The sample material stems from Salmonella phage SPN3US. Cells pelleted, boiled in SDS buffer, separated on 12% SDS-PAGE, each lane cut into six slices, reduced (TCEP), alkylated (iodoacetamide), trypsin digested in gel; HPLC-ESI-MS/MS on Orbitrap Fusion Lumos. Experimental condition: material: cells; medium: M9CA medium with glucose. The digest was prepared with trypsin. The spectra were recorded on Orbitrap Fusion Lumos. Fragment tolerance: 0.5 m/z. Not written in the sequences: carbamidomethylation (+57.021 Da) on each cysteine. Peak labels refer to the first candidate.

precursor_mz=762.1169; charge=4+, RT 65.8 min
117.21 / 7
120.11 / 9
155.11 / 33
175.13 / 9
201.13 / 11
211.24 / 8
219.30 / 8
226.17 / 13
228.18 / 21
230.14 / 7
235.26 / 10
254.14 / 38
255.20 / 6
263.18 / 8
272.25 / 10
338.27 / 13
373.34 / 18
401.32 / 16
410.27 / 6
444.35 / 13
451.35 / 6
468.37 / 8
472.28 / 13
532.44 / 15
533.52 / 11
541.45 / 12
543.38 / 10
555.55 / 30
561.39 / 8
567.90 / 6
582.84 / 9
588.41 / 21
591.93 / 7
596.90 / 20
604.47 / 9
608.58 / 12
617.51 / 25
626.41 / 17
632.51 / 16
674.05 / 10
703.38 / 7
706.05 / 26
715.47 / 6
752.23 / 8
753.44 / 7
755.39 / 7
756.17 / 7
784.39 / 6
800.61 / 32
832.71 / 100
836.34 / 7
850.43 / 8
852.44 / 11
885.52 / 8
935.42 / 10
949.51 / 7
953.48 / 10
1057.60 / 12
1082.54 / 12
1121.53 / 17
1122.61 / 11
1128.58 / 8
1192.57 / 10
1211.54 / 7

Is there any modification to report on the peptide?
Yes, it has oxidation on M24.

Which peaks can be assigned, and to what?
175.13 y1, 338.27 y2, 451.35 y3, 226.17 y3++, 588.41 y4, 703.38 y5, 850.43 y6, 949.51 y7, 1121.53 y9, 561.39 y9++, 1192.57 y10, 596.90 y10++, 632.51 y11++, 706.05 y12++, 755.39 y13++, 832.71 y15++, 555.55 y15+++, 228.18 b2, 852.44 b9, 953.48 b10, 541.45 b11++, 591.93 b12++, 211.24 b2-NH3, 935.42 b10-H2O, 120.11 F immonium, 1122.61 y9 iso1

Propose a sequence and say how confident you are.
VQSGTHGNATQTSIPGVFAAGDVM[Oxidation]DHIYR
Confidence in the match: 99%

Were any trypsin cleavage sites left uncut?
No, none.

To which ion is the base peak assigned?
m/z 832.71 represents y15++, namely the last 15 residues (PGVFAAGDVMDHIYR), charge 2+.

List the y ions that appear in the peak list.
y1, y2, y3, y4, y5, y6, y7, y9, y10, y11, y12, y13 and y15.

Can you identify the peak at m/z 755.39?
m/z 755.39, ion y13++, the last 13 residues (VFAAGDVMDHIYR), charge 2+.